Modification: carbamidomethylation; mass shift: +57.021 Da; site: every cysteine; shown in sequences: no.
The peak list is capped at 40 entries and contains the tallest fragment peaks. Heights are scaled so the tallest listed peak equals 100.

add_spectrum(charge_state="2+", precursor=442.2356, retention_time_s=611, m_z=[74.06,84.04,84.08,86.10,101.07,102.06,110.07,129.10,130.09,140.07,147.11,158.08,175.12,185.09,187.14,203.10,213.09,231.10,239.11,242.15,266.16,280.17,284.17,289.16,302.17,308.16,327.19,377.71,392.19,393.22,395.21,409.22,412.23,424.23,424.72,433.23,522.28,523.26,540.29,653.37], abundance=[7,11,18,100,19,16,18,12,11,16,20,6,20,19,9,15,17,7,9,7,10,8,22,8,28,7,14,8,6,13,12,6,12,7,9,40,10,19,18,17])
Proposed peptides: {"ETLQQHK": 0.99}
Chemical formula: C37H62N12O13; Calculated mass: 882.4559 Da; Explained intensity: 73%; Bonds covered: 6 of 6; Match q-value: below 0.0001
Assignments: y1 = 147.11 | y2 = 284.17 | y3 = 412.23 | y4 = 540.29 | y5 = 653.37 | y5^2 = 327.19 | y6^2 = 377.71 | b2 = 231.10 | y1-18 = 129.10 | y1-17 = 130.09 | y2-18 = 266.16 | y3-17 = 395.21 | y4-18 = 522.28 | y4-17 = 523.26 | b2-18 = 213.09 | a1 = 102.06 | a2 = 203.10 | parent-18^2 = 433.23 | LQ internal = 242.15 | immonium T = 74.06 | immonium E-18 = 84.04 | immonium K-17 = 84.08 | immonium L/I = 86.10 | immonium Q = 101.07 | immonium H = 110.07

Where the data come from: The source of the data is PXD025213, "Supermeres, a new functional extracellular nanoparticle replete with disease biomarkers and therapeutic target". Sample organism: Homo sapiens. Enzyme used for proteolysis: trypsin. Acquisition: HCD on Q Exactive Plus.